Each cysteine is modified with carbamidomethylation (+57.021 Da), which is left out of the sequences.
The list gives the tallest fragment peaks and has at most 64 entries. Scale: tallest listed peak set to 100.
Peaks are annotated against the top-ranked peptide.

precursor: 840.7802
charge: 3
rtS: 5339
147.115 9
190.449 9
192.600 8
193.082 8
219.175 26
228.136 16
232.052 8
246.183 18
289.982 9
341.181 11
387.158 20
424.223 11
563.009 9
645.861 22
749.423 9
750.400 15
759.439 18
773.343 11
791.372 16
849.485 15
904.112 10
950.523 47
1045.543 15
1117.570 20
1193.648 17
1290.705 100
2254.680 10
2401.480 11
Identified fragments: 147.12 -> y1 +K | 246.18 -> y2 +V | 750.40 -> y6 | 849.49 -> y7 +V | 950.52 -> y8 +T | 1193.65 -> y11 +SGV | 1290.71 -> y12 +P | 645.86 -> y12^2+ | 759.44 -> y14^2+ +NL | 387.16 -> b4 | 791.37 -> b8 | 1117.57 -> b11 +VLN | 773.34 -> b8-H2O | 228.14 -> LN internal
Peptide: VDDGVASFVLNLPSGVTVLEFN[+0.9840]VK
Confidence: 0.80

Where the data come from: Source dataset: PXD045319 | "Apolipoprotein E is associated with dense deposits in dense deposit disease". The sample analysed here came from Homo sapiens. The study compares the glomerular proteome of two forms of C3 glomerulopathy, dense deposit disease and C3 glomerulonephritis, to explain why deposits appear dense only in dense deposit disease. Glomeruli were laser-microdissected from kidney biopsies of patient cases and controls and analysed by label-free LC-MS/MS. Recorded for this sample: material: laser-microdissected glomeruli (FFPE kidney biopsy); clinical group: C3 glomerulonephritis. Proteolysis: trypsin.